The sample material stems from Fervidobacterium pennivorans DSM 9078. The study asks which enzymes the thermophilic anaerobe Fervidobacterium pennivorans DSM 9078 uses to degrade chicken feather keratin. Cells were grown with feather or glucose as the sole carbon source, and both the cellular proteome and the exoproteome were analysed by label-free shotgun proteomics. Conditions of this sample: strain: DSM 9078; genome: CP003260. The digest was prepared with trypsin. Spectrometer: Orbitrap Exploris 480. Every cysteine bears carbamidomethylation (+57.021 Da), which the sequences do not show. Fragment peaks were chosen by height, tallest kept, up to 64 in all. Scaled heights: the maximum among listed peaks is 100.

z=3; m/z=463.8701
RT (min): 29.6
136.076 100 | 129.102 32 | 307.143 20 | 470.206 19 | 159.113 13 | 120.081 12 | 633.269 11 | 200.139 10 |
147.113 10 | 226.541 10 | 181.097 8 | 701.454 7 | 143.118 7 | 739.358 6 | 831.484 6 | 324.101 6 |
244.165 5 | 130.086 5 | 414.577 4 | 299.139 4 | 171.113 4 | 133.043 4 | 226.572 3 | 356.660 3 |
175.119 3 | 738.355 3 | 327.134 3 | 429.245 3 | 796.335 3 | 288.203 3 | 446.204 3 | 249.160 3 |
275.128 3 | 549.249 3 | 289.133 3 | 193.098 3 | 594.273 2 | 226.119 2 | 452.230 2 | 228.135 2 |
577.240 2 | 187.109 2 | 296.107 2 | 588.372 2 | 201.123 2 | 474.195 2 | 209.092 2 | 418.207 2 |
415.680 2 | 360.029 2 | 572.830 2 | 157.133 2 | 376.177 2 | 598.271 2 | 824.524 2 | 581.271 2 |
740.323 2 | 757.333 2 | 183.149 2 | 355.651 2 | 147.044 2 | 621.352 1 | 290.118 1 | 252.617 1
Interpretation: MKGYNYYYCK
Certainty: confident
Modified residues: only the fixed ones
Precursor error: -0.6 ppm
Share of listed intensity explained: 58%
Bond coverage: 5 of 9
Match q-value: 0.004
Source protein: 2-oxoacid:acceptor oxidoreductase, delta subunit, pyruvate/2-ketoisovalerate family (Ferpe_1202, H9UCP7)
Position in protein: 68-77
Species: Fervidobacterium pennivorans
Residues whose order the peaks leave open: M1-N5
Fragment assignments:
136.076 100 = Y immonium | 129.102 32 = y1-H2O+ | 307.143 20 = y2+ | 470.206 19 = y3+ | 159.113 13 = ? | 120.081 12 = ? | 633.269 11 = y4+ | 200.139 10 = ? |
147.113 10 = y1+ | 226.541 10 = ? | 181.097 8 = ? | 701.454 7 = ? | 143.118 7 = ? | 739.358 6 = ? | 831.484 6 = ? | 324.101 6 = YC internal |
244.165 5 = ? | 130.086 5 = y1-NH3+ | 414.577 4 = ? | 299.139 4 = YY-CO internal | 171.113 4 = ? | 133.043 4 = C(cam) immonium | 226.572 3 = ? | 356.660 3 = ? |
175.119 3 = ? | 738.355 3 = ? | 327.134 3 = YY internal | 429.245 3 = ? | 796.335 3 = y5+ | 288.203 3 = ? | 446.204 3 = ? | 249.160 3 = ? |
275.128 3 = ? | 549.249 3 = ? | 289.133 3 = y2-H2O+ | 193.098 3 = ? | 594.273 2 = b5+ | 226.119 2 = ? | 452.230 2 = ? | 228.135 2 = ? |
577.240 2 = b5-NH3+ | 187.109 2 = ? | 296.107 2 = YC-CO internal | 588.372 2 = ? | 201.123 2 = ? | 474.195 2 = ? | 209.092 2 = ? | 418.207 2 = ? |
415.680 2 = ? | 360.029 2 = ? | 572.830 2 = ? | 157.133 2 = ? | 376.177 2 = ? | 598.271 2 = ? | 824.524 2 = ? | 581.271 2 = ? |
740.323 2 = ? | 757.333 2 = b6+ | 183.149 2 = ? | 355.651 2 = ? | 147.044 2 = ? | 621.352 1 = ? | 290.118 1 = y2-NH3+ | 252.617 1 = ?